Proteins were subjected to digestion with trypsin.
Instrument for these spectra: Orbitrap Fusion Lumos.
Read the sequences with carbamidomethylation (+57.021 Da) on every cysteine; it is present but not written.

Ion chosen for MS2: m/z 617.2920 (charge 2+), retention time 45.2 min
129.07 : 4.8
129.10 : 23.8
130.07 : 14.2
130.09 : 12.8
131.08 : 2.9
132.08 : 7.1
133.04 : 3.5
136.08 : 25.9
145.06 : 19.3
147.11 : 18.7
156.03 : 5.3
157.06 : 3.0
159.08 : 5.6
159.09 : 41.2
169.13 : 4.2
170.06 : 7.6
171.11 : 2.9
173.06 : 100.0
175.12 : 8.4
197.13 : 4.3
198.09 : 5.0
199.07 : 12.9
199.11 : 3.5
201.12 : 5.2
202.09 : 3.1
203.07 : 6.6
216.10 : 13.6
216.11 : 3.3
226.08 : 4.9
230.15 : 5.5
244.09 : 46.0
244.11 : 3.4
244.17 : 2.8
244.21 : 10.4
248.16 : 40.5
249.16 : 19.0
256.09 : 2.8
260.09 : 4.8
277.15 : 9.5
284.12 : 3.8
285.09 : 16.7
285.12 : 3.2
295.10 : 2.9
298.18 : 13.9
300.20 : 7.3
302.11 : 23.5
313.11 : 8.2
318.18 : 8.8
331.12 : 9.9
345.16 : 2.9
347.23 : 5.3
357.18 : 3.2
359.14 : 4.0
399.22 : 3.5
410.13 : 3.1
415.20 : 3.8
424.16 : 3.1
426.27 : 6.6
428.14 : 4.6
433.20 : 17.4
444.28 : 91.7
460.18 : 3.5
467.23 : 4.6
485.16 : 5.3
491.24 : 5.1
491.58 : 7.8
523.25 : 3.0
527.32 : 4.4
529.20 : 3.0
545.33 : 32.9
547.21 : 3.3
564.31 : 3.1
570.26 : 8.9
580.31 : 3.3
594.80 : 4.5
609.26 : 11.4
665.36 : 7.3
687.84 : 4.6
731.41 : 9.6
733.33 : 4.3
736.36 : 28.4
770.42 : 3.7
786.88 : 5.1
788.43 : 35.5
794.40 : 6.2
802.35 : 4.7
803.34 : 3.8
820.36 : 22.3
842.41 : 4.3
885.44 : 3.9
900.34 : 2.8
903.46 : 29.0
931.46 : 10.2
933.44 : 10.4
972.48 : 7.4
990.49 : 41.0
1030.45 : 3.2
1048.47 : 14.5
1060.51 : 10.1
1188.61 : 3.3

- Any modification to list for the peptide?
  None.

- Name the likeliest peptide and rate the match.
  DGASDGWTPVTK (99%)

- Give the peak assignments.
  GA internal (129.07); y1-H2O (129.10); y1-NH3 (130.09); AS-CO internal (131.08); a2 (145.06); y1 (147.11); AS internal (159.08); Imm-W (159.09); PV-CO internal (169.13); TP-CO internal (171.11); b2 (173.06); PV internal (197.13); TP internal (199.11); VT internal (201.12); SD internal (203.07); a3 (216.10); GW-CO internal (216.11); b3-H2O (226.08); y2-H2O (230.15); b3 (244.09); GW internal (244.11); y2 (248.16); SDG internal (260.09); TPV internal (298.18); b4-H2O (313.11); b4 (331.12); GWT internal (345.16); y3 (347.23); DGW internal (359.14); TPVT internal (399.22); y4-H2O (426.27); b5-H2O (428.14); y4 (444.28); DGWT internal (460.18); b6-H2O (485.16); y5-H2O (527.32); y5 (545.33); y6 (731.41); y7-H2O (770.42); y7 (788.43); y8-H2O (885.44); y8 (903.46); y9-H2O (972.48); y9 (990.49)
Likely interfering peptide: IYTPGEKEHETFLER, charge 3, m/z 616.98; its peaks: y1 (175.12); b2 (277.15); y4 (564.31); y5 (665.36); y6 (794.40); y7 (931.46); y8 (1060.51)